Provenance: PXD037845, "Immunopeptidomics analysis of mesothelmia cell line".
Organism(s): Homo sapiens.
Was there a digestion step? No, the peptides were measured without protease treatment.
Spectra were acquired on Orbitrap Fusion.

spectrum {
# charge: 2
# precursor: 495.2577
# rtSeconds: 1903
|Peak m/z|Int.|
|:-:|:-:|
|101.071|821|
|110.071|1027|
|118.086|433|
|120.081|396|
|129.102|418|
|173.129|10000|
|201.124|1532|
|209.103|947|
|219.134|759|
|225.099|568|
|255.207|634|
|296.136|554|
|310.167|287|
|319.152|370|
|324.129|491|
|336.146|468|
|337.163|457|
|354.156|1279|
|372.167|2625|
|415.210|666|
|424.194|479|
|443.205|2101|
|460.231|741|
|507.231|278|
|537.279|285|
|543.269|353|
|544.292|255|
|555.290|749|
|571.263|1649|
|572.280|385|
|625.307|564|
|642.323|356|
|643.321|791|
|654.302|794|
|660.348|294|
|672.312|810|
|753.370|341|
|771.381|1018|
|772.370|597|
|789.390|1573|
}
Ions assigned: imm. Q = 101.071 | imm. H = 110.071 | y1 = 118.086 | imm. F = 120.081 | a2 = 173.129 | b2 = 201.124 | int(HA) = 209.103 | y2 = 219.134 | int(SH) = 225.099 | int(SHA) = 296.136 | int(HAQ) = 337.163 | int(FSH-H2O) = 354.156 | int(FSH) = 372.167 | int(SHAQ) = 424.194 | int(FSHA) = 443.205 | y5-H2O = 537.279 | a5 = 544.292 | y5 = 555.290 | b5 = 572.280 | b6-H2O = 625.307 | y6 = 642.323 | b6 = 643.321 | b7-H2O = 753.370 | b7 = 771.381 | y7-NH3 = 772.370 | y7 = 789.390
Call: TVFSHAQTV (confidence 0.99)
Calculated monoisotopic mass: 988.4978 Da
Explained intensity: 79%
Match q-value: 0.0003
Measured neutral mass: 988.501 Da
Order taken from the database: T1-V2